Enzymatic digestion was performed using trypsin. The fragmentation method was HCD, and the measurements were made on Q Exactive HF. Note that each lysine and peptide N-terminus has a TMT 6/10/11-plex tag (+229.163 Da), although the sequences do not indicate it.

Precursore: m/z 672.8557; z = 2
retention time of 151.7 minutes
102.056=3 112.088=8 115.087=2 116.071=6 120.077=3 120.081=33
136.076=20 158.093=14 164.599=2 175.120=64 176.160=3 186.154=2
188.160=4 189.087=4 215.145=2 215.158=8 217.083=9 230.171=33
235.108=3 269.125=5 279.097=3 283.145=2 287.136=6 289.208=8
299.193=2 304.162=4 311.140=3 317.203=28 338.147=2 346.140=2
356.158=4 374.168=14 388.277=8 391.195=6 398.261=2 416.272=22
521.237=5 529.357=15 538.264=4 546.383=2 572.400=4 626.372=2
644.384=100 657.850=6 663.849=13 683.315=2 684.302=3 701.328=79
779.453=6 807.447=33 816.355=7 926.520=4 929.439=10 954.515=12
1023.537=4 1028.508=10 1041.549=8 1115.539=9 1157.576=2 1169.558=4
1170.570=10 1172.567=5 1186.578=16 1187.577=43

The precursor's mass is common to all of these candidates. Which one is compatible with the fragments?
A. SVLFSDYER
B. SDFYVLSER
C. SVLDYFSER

C, namely SVLDYFSER. Matched b and y fragment ions: 10 for A, 8 for B and 15 for C.

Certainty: secure
Annotation: 102.056 [imm E]; 112.088 [imm R-17]; 120.081 [imm F]; 136.076 [imm Y]; 158.093 [y1-17]; 175.120 [y1]; 189.087 [int(SE-28)]; 217.083 [int(SE)]; 230.171 [cleaved tag]; 235.108 [int(FS)]; 279.097 [int(DY)]; 283.145 [int(YF-28)]; 287.136 [y2-17]; 289.208 [a1]; 304.162 [y2]; 311.140 [int(YF)]; 317.203 [b1]; 374.168 [y3-17]; 388.277 [a2]; 391.195 [y3]; 398.261 [b2-18]; 416.272 [b2]; 521.237 [y4-17]; 529.357 [b3]; 538.264 [y4]; 626.372 [b4-18]; 644.384 [b4]; 663.849 [prec-18(2+)]; 683.315 [y5-18]; 684.302 [y5-17]; 701.328 [y5]; 779.453 [a5]; 807.447 [b5]; 816.355 [y6]; 926.520 [a6]; 929.439 [y7]; 954.515 [b6]; 1023.537 [b7-18]; 1028.508 [y8]; 1041.549 [b7]